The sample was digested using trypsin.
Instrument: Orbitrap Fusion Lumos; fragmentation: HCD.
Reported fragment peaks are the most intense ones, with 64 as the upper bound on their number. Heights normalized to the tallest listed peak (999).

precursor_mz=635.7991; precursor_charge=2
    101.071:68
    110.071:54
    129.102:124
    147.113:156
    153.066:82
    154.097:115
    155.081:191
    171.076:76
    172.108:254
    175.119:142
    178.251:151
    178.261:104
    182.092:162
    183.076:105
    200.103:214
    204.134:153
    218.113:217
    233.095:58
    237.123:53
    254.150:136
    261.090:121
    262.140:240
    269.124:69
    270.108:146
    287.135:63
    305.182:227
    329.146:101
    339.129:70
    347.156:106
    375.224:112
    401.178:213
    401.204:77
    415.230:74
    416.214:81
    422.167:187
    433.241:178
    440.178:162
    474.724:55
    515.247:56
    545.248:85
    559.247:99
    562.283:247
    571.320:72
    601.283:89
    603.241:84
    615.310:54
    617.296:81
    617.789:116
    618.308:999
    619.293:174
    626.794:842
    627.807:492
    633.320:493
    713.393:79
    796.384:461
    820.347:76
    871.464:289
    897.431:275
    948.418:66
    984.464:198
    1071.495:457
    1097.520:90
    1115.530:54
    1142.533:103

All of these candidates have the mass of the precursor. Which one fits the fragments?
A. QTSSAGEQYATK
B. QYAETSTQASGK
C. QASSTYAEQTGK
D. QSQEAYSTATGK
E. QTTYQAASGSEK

C: QASSTYAEQTGK. Matched fragment ions of the b and y series: 3 for A, 3 for B, 13 for C, 4 for D and 2 for E.

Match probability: 0.99
Assignments:
mz,ion
147.11,y1
204.13,y2
305.18,y3
433.24,y4
562.28,y5
633.32,y6
796.38,y7
897.43,y8
984.46,y9
1071.50,y10
1142.53,y11
200.10,b2
287.14,b3
129.10,y1-H2O
415.23,y4-H2O
416.21,y4-NH3
615.31,y6-H2O
182.09,b2-H2O
183.08,b2-NH3
269.12,b3-H2O
270.11,b3-NH3
820.35,b8-H2O
101.07,a1
172.11,a2
626.79,parent-H2O++
329.15,internal AEQ
347.16,internal ASST